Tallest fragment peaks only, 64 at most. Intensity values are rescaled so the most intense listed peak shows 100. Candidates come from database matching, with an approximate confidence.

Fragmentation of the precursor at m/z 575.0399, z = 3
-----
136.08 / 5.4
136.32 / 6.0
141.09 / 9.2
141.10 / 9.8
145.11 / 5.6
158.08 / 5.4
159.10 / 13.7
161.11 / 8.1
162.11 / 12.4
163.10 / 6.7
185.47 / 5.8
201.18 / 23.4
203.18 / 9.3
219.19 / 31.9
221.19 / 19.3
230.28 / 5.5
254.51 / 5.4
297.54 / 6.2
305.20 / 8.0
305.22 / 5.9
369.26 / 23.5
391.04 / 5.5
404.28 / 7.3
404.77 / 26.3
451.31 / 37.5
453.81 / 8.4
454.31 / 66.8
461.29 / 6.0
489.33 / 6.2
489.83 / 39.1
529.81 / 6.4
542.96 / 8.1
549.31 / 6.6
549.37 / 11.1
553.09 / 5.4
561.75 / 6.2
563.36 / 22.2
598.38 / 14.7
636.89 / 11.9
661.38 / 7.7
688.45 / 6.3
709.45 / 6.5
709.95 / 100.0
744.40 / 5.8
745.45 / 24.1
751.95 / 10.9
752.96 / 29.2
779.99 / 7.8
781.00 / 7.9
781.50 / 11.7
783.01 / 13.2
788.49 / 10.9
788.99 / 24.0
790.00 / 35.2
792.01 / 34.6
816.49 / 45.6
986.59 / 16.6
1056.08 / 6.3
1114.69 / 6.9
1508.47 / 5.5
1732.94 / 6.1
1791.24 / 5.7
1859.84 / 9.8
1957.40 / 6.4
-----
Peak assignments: 305.22 whole tag, 369.26 b1++, 404.77 b2++, 451.31 y1, 454.31 b3++, 489.83 b4++, 563.36 b5++, 598.38 y2, 636.89 b6++, 745.45 y3, 816.49 y4, 986.59 y6
Candidate: (+304.21)-K(+304.21)AVAFFK(+304.21)
Confidence: 0.99
Modifications: an iTRAQ 8-plex tag on the N-terminus, an iTRAQ 8-plex tag on K1 and an iTRAQ 8-plex tag on K7; Formula: C62[13C]21H135N18[15N]3O17; Theoretical neutral mass: 1722.0960 Da; Precursor mass error: +1.1 ppm; Intensity explained: 35%; Neutral mass: 1722.098 Da

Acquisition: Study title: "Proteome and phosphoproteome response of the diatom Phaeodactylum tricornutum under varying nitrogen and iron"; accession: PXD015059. Sample: Phaeodactylum tricornutum. The sample: material: cells; fraction: fraction 3. Source instrument: LTQ Orbitrap Velos.